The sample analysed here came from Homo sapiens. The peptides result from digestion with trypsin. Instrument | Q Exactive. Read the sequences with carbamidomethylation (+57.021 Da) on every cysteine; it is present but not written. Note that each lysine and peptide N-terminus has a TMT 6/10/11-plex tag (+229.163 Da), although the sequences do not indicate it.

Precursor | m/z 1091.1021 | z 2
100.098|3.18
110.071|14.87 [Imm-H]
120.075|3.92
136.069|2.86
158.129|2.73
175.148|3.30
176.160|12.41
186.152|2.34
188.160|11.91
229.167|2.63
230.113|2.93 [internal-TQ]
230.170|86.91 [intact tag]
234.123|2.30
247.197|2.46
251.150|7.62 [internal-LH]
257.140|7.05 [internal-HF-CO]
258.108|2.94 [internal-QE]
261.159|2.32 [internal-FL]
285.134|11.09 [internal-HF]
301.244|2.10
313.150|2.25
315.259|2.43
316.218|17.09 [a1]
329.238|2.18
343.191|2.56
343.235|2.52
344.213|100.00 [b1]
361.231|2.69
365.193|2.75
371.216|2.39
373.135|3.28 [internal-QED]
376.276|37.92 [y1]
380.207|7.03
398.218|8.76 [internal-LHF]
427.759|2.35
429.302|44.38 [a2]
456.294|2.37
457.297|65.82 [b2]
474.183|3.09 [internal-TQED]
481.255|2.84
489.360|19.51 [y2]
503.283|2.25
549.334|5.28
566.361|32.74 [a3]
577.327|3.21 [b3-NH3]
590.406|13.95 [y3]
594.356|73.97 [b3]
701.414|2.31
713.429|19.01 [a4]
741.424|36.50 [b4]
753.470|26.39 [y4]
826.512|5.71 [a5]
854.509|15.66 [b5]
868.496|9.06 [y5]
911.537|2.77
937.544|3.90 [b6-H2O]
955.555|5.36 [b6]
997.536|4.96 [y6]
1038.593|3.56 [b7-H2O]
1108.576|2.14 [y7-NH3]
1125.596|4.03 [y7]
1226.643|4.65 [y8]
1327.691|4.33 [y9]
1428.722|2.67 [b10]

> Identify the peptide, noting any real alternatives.
NLHFLTTQEDYTLK (99%)

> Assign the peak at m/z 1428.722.
The peak at m/z 1428.722 is assigned to b10, which represents the first 10 residues (NLHFLTTQED), charge 1+.